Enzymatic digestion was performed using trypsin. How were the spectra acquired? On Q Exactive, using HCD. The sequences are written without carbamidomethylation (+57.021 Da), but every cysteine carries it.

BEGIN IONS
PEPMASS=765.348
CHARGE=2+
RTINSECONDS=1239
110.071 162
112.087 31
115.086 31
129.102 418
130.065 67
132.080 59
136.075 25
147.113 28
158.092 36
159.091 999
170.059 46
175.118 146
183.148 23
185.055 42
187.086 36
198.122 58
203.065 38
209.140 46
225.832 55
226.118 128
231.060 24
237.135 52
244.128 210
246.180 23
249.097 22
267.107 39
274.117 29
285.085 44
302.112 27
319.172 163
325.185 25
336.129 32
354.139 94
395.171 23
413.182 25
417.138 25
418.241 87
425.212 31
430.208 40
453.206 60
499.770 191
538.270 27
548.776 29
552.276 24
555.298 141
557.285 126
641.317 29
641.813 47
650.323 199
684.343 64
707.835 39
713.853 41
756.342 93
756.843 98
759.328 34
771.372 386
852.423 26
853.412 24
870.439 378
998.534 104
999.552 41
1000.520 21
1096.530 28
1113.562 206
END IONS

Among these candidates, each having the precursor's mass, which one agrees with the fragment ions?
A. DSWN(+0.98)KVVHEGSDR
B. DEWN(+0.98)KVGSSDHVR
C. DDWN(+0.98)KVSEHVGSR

Select C (DDWN(+0.98)KVSEHVGSR). Number of matched b and y ions: 3 for A, 2 for B and 16 for C.

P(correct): 99%
Assigned peaks: 175.118 = y1 +R, 319.172 = y3 +GS, 418.241 = y4 +V, 555.298 = y5 +H, 684.343 = y6 +E, 771.372 = y7 +S, 870.439 = y8 +V, 998.534 = y9 +K, 499.770 = y9²⁺, 1113.562 = y10 +N(+0.98), 557.285 = y10²⁺, 650.323 = y11²⁺ +W, 707.835 = y12²⁺ +D, 231.060 = b2 +DD, 417.138 = b3 +W, 759.328 = b6 +N(+0.98)KV, 158.092 = y1-NH3, 538.270 = y5-NH3, 852.423 = y8-H2O, 853.412 = y8-NH3, 1096.530 = y10-NH3, 548.776 = y10-NH3²⁺, 641.317 = y11-H2O²⁺, 641.813 = y11-NH3²⁺, 203.065 = a2, 756.342 = p-H2O²⁺, 756.843 = p-NH3²⁺, 209.140 = int(HV-CO), 237.135 = int(HV), 244.128 = int(N(+0.98)K), 249.097 = int(EH-H2O), 267.107 = int(EH), 274.117 = int(DW-CO), 302.112 = int(DW), 336.129 = int(SEH-H2O), 354.139 = int(SEH), 430.208 = int(WN(+0.98)K), 453.206 = int(VSEH), 110.071 = imm(H), 112.087 = imm(R-NH3), 159.091 = imm(W)